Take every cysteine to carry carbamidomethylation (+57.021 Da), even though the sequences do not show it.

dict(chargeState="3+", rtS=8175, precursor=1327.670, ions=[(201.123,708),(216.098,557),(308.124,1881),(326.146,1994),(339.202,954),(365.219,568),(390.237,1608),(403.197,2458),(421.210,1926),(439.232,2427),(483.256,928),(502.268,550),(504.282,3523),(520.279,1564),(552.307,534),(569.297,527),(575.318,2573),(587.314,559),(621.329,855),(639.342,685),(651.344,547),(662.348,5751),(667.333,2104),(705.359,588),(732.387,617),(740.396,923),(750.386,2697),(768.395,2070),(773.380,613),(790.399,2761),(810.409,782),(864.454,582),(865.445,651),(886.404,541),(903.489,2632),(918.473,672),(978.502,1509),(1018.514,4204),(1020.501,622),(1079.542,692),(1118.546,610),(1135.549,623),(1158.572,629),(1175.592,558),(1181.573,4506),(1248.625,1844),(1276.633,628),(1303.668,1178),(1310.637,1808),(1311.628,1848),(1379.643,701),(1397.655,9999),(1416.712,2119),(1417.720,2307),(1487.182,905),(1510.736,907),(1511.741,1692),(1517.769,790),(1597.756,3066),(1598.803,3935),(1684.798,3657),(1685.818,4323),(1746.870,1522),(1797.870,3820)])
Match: GYSLVFTPAPVSGAAVNNPNNILSSISEYDLQSANGSVK
Estimated confidence: 99%
Runners-up: none close
Chemical formula: C175H274N46O60; Calculated mass: 3979.9803 Da; Bond coverage: 23 of 38; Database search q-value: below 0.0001; From protein: Uncharacterized protein (Bd3772, Q6MGZ3); Species: Bdellovibrio bacteriovorus; Residues the ladder does not order: G1-S3, A9-G13, A14-N17, P19-I22, G36-K39
Fragment matches: 201.12: int(SL), 216.10: int(QS), 308.12: b3, 326.15: int(NNP), 365.22: int(PAPV), 390.24: y4, 403.20: b4-H2O, 421.21: b4, 439.23: int(PNNI), 483.26: int(PVSGAA), 502.27: b5-H2O, 504.28: y5, 520.28: b5, 575.32: y6, 639.34: int(PNNILS), 662.35: y7, 667.33: b6, 740.40: a7, 750.39: b7-H2O, 768.40: b7, 773.38: y8-NH3, 790.40: y8, 865.45: b8, 903.49: y9, 918.47: b9-H2O, 1018.51: y10, 1118.55: y21^2+, 1175.59: y22^2+, 1181.57: y11, 1276.63: b13, 1310.64: y12, 1379.64: y13-H2O, 1397.66: y13, 1416.71: y28-NH3^2+, 1510.74: y14, 1597.76: y15, 1598.80: y32-NH3^2+, 1684.80: y16, 1797.87: y17

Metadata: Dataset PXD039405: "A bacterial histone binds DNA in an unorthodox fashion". Sample details: organism: Bdellovibrio bacteriovorus; material: cells; extract: whole cell extract; method: Q Exactive, HCD, 120 min gradient. Protease used: trypsin. Tandem mass spectra were obtained by HCD.